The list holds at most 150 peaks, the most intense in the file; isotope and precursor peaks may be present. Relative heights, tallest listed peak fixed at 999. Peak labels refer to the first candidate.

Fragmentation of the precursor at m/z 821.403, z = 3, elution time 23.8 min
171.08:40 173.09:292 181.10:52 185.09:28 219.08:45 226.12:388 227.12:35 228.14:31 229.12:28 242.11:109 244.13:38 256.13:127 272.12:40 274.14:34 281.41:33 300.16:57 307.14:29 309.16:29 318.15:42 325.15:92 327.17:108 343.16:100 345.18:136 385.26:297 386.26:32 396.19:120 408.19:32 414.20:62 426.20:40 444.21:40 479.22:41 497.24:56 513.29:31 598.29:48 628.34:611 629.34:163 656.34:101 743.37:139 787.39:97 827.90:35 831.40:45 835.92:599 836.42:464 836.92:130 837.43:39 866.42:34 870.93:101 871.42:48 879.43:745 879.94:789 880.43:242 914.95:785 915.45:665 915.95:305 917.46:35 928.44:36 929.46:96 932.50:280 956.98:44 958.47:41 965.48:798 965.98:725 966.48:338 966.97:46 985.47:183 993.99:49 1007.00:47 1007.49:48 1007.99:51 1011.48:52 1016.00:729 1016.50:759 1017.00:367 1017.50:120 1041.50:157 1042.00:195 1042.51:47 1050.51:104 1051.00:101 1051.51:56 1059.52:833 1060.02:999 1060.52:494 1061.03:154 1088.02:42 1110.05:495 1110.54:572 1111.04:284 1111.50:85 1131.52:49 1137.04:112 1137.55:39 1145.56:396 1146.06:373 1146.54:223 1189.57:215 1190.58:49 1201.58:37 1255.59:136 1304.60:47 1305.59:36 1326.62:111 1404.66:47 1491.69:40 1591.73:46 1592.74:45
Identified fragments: y3 at 385.26; y6 at 628.34; y7 at 743.37; y8 at 871.42; y9 at 928.44; y10 at 985.47; y12 at 1189.57; y13 at 1304.60; y15(2+) at 787.39; y16(2+) at 835.92; y17(2+) at 879.43; y18(2+) at 914.95; y19(2+) at 965.48; y20(2+) at 1016.00; y21(2+) at 1059.52; y22(2+) at 1110.05; y23(2+) at 1145.56; b2 at 173.09; b3 at 244.13; b4 at 345.18; y17-NH3(2+) at 870.93; y19-NH3(2+) at 956.98; y20-H2O(2+) at 1007.00; y20-NH3(2+) at 1007.49; y21-H2O(2+) at 1050.51; y23-NH3(2+) at 1137.04; b3-H2O at 226.12; b4-H2O at 327.17; b5-H2O at 414.20; SP internal at 185.09; ASP internal at 256.13; TAT internal at 274.14; GEL internal at 300.16; b3-H2O iso1 at 227.12; y3 iso1 at 386.26; y6 iso1 at 629.34; y16(2+) iso1 at 836.42; y16(2+) iso2 at 836.92; y17(2+) iso1 at 879.94; y17(2+) iso2 at 880.43; y18(2+) iso1 at 915.45; y18(2+) iso2 at 915.95; y19(2+) iso1 at 965.98; y19(2+) iso2 at 966.48; y19(2+) iso3 at 966.97; y20-NH3(2+) iso1 at 1007.99; y20(2+) iso1 at 1016.50; y20(2+) iso2 at 1017.00; y20(2+) iso3 at 1017.50; y21-H2O(2+) iso1 at 1051.00; y21-H2O(2+) iso2 at 1051.51; y21(2+) iso1 at 1060.02; y21(2+) iso2 at 1060.52; y21(2+) iso3 at 1061.03; y23-NH3(2+) iso1 at 1137.55; y23(2+) iso1 at 1146.06; y12 iso1 at 1190.58; y13 iso1 at 1305.59
Suggested sequence: ATATSTTASPLRDGFGGQDGGELRP (high, 99%)
Molecular formula: C102H164N32O39; Matched intensity: 80%; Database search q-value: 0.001; Taxon: Homo sapiens; Termini: one end was not made by the enzyme

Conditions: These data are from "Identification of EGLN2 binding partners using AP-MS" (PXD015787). The biological source of the sample is Homo sapiens. Conditions of this sample: material: cell lysate GST pull-down; extract: GST affinity purification, tryptic peptides. The protease used was trypsin. The peptide ions were fragmented by HCD; the mass spectrometer was Q Exactive.